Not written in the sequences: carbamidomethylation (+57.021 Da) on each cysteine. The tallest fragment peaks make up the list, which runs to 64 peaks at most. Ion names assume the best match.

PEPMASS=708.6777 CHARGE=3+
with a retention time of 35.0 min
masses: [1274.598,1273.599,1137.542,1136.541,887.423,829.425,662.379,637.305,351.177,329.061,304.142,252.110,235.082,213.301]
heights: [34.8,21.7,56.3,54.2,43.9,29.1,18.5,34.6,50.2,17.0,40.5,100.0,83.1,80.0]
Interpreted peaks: 252.110 is b2+ | 235.082 is b2-NH3+ | 1137.542 is y11+ iso1 | 1136.541 is y11+ | 351.177 is b3+ | 887.423 is y17++ | 637.305 is y12++ | 1273.599 is y12+
Shortlist:
1. NHVAGQMLHGGGSK[Propionyl]FNSGNR | doubtful
Measured neutral mass: 2123.011 Da

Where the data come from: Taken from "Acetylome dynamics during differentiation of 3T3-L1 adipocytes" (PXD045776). Biological source: Mus musculus. Urea lysis, reduction, alkylation, trypsin digestion; acetyl-lysine peptide immunoaffinity enrichment (PTMScan kit); label-free nano-LC (C18, 170 min gradient) on Q Exactive HF, positive mode, data-dependent top 10 acquisition. Sample details: strain: 3T3-L1; material: differentiating adipocyte cells; extract: acetyl-lysine peptide immunoaffinity enrichment. The proteins underwent trypsin digestion. Tandem mass spectra were obtained on Q Exactive HF.